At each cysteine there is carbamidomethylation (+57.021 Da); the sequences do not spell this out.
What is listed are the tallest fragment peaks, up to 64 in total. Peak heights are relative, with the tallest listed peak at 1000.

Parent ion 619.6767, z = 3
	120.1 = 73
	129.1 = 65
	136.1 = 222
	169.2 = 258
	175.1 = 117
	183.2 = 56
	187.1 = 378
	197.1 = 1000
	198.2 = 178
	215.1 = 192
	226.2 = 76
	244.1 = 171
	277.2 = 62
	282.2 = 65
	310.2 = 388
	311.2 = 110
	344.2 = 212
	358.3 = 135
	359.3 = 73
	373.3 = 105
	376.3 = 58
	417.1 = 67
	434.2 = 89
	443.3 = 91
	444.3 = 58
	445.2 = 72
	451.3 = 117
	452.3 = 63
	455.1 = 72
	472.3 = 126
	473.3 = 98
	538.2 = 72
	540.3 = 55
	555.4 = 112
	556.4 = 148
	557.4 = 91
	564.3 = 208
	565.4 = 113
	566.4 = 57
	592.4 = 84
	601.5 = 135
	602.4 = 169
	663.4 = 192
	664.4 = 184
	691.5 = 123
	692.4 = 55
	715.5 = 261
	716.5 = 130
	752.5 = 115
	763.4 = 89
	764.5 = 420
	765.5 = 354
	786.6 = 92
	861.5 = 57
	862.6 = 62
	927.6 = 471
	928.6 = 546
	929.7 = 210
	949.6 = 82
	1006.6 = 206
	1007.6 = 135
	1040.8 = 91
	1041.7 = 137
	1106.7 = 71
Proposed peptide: DVEVPVLVGYAPQFVPK
Confidence: 0.99
Elemental formula: C89H137N19O24
Monoisotopic mass: 1856.0084 Da
Precursor error: -0.1 ppm
Cleavages seen: 10 of 16
Protein: Alveolin domain containing intermediate filament IMC10 (ALV12, A0A125YHT9)
Position in protein: 102-118
Measured neutral mass: 1856.008 Da
Peak identities: 244.1 y2, 715.5 y6, 358.3 y6++, 786.6 y7, 949.6 y8, 1006.6 y9, 215.1 b2, 344.2 b3, 443.3 b4, 540.3 b5, 752.5 b7, 129.1 y1-H2O, 226.2 y2-H2O, 472.3 y4-H2O, 862.6 y16-H2O++, 197.1 b2-H2O, 187.1 a2, 120.1 immonium F, 136.1 immonium Y, 716.5 y6 M+1, 1007.6 y9 M+1

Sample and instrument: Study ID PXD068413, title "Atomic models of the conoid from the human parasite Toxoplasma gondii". Organism of origin: Toxoplasma gondii. enzyme=trypsin. The instrument was Orbitrap Eclipse. Low-resolution MS/MS; allow 0.5 m/z on fragment masses.